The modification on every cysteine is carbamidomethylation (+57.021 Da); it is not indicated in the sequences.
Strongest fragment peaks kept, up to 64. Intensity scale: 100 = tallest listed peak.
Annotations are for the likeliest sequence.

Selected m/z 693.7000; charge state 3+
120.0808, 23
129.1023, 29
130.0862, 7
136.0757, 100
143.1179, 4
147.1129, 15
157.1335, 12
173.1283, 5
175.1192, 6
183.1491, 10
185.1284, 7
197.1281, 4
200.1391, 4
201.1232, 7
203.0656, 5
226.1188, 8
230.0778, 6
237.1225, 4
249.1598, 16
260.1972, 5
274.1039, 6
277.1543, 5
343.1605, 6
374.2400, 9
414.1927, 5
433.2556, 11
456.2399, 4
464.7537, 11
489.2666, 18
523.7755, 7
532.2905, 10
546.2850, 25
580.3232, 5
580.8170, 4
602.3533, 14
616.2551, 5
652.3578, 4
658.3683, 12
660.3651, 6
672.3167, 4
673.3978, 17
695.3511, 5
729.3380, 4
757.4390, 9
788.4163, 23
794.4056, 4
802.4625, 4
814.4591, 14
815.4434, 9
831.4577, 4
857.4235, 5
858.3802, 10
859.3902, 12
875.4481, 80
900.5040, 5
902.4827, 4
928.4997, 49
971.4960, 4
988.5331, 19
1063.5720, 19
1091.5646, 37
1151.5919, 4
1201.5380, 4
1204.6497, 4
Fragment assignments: y1 +K = 147.1129 | y2 +I = 260.1972 | y3 +N = 374.2400 | y4 +D = 489.2666 | y5 +I = 602.3533 | y7 +DA = 788.4163 | y8 +S = 875.4481 | y9 +L = 988.5331 | y10 +Y = 1151.5919 | b2 +YI = 277.1543 | b3 +R = 433.2556 | b5 +PQ = 658.3683 | b6 +V = 757.4390 | b7 +G = 814.4591 | b8 +N = 928.4997 | b8(2+) = 464.7537 | b9 +Y = 1091.5646 | b9(2+) = 546.2850 | b10 +L = 1204.6497 | y1-18 = 129.1023 | y1-17 = 130.0862 | b8-17(2+) = 456.2399 | b12-17(2+) = 695.3511 | a2 = 249.1598 | a8 = 900.5040 | a9 = 1063.5720 | int AI-28 = 157.1335 | int LS-28 = 173.1283 | int AI = 185.1284 | int LS = 201.1232 | int SD = 203.0656 | int PQ = 226.1188 | int DN = 230.0778 | int SDA = 274.1039 | int IDN = 343.1605 | imm Y = 136.0757
Assignment: YIRPQVGNYLSDAIDNIK
ID confidence: near certain, 99%
Alternative assignments: none found
Modifications: none
Elemental formula: C93H147N25O29
Theoretical neutral mass: 2078.0797 Da
Bond coverage: 14 of 17
Protein: Apolipoprotein A-II (apoa2, A0A8C4DAE6)
Neutral mass: 2078.078 Da
Termini: one end was not made by the enzyme

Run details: The biological source of the sample is Dicentrarchus labrax. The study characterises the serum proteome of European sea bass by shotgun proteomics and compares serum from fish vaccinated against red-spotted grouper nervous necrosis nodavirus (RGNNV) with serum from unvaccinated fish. Recorded for this sample: material: blood serum. Digested with trypsin. The mass spectrometer used for acquisition was Orbitrap Exploris 480.